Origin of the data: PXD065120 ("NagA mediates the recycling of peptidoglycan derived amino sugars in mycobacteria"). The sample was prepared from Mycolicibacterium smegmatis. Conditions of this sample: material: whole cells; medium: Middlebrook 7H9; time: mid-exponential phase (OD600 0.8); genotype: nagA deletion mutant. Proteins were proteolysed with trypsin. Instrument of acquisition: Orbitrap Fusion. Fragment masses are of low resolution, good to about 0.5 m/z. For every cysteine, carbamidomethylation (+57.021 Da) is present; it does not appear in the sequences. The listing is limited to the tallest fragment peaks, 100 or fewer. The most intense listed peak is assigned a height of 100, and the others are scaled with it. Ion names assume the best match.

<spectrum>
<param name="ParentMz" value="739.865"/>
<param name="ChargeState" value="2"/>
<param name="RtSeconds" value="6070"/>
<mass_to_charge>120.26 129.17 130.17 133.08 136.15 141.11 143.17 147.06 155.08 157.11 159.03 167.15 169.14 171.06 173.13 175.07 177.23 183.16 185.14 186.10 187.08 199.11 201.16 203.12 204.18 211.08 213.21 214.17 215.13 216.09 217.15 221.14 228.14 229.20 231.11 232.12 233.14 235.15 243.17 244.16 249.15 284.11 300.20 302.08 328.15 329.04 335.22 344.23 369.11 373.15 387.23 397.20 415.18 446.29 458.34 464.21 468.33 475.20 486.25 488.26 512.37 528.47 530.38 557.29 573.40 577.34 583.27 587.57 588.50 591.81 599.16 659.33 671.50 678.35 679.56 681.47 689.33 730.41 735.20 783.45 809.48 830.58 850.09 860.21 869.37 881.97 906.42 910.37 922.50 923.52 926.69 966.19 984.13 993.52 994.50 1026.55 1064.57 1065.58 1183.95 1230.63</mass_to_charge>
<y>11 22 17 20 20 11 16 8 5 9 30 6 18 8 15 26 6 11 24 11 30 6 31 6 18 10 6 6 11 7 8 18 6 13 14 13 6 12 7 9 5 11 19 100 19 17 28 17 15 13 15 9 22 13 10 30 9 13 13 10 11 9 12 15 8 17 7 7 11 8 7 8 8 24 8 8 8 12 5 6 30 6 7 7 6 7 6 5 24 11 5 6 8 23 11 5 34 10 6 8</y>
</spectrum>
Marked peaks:
y1-18	129.17
y1	147.06
a2	159.03
b2-18	169.14
b2	187.08
y2	204.18
b3-18	284.11
b3	302.08
y3	335.22
a4	387.23
b4-18	397.20
b4	415.18
y4	464.21
b5	486.25
b6	557.29
y5	577.34
y6	678.35
b8-18	783.45
y7	809.48
y8	922.50
y8 isotope	923.52
y9	993.52
y9 isotope	994.50
y10	1064.57
y10 isotope	1065.58
Shortlist:
- ADDIAALMTLEMGK (99%)
Modified residues: none | Calculated mass: 1477.7157 Da | Explained intensity: 41% | Bonds covered: 12 of 13 | Taxon: Mycolicibacterium smegmatis | Measured neutral mass: 1477.715 Da | Order not fixed by the main ion series: A1-D2